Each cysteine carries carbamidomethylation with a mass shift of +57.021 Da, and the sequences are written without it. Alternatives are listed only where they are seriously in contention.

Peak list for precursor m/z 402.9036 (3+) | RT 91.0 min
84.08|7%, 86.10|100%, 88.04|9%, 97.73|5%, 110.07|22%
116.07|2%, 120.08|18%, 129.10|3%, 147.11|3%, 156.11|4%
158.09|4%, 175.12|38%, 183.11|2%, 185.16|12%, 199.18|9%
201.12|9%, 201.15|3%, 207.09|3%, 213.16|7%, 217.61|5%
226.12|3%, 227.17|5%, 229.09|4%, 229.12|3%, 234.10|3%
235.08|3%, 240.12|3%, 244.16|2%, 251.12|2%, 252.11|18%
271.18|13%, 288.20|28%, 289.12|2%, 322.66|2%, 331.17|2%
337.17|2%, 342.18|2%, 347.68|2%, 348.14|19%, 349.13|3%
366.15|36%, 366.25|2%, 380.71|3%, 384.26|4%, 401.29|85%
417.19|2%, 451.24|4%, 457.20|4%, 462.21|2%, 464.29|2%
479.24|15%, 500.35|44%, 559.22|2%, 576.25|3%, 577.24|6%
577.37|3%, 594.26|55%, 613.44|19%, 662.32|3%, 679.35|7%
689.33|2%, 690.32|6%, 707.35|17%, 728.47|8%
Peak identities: 175.12 = y1 +R; 288.20 = y2 +I; 401.29 = y3 +I; 201.15 = y3^2+; 500.35 = y4 +V; 613.44 = y5 +L; 728.47 = y6 +D; 252.11 = b2 +HN; 366.15 = b3 +N; 479.24 = b4 +L; 240.12 = b4^2+; 594.26 = b5 +D; 707.35 = b6 +L; 158.09 = y1-NH3; 271.18 = y2-NH3; 384.26 = y3-NH3; 234.10 = b2-H2O; 235.08 = b2-NH3; 348.14 = b3-H2O; 462.21 = b4-NH3; 576.25 = b5-H2O; 577.24 = b5-NH3; 289.12 = b5-NH3^2+; 689.33 = b6-H2O; 690.32 = b6-NH3; 451.24 = a4; 679.35 = a6; 185.16 = int(LV-CO); 199.18 = int(II-CO); 201.12 = int(LD-CO); 213.16 = int(LV); 227.17 = int(II); 229.09 = int(NN); 229.12 = int(LD); 342.18 = int(NNL); 457.20 = int(NNLD); 86.10 = imm(L/I); 88.04 = imm(D); 110.07 = imm(H)
Possible sequences:
- HNNLDLVIIR (99%)
Molecular formula: C53H91N17O15 | Explained intensity: 88% | Bonds covered: 8 of 9 | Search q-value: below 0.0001 | Protein: Isocitrate dehydrogenase [NAD] subunit, mitochondrial (Idh3b, Q91VA7) | Order not shown by the fragments: H1-N2

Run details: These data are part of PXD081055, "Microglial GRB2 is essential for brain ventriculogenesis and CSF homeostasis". Organism of origin: Mus musculus. Sample details: material: whole brain; genotype: microglia-specific Grb2 knockout (Cx3cr1-Cre Grb2 fl/fl); health: hydrocephalus. Proteins were subjected to digestion with trypsin. The instrument was Q Exactive Plus, and the fragmentation method was HCD.